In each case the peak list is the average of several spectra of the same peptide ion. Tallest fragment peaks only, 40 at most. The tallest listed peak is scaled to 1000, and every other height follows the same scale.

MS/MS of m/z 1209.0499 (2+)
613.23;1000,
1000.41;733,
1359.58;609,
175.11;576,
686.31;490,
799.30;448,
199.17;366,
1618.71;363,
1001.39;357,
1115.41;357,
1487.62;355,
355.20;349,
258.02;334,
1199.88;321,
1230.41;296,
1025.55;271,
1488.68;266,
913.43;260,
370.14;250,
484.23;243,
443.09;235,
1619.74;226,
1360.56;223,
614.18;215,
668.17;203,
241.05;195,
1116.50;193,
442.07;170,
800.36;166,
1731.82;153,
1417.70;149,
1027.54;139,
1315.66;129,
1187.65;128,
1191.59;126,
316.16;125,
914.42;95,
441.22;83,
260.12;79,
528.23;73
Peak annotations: 175.11 y1, 613.23 y5, 799.30 y6, 1000.41 y8, 1115.41 y9, 1230.41 y10, 1359.58 y11, 1487.62 y12, 1731.82 y14, 355.20 b3, 484.23 b4, 686.31 b6, 1187.65 b10, 1417.70 b12, 370.14 y3-NH3, 668.17 b6-H2O, 199.17 a2, 913.43 y7 or b8-NH3, 1618.71 y13 or b14, 1199.88 prec-H2O++, 614.18 y5 isotope, 800.36 y6 isotope, 1001.39 y8 isotope, 1116.50 y9 isotope, 1360.56 y11 isotope, 1488.68 y12 isotope
Suggested sequence: IIQESDIMKEDDSNWPEPDR, almost certain, 99%
Theoretical neutral mass: 2416.0853 Da
Share of listed intensity explained: 80%
Residues the ladder does not order: I1-Q3, S5-D6, I7-M8, S13-N14, P16-D19

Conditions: The sample comes from Zea mays. The data were collected using HCD fragmentation. Fragment masses are of low resolution, good to about 0.5 m/z.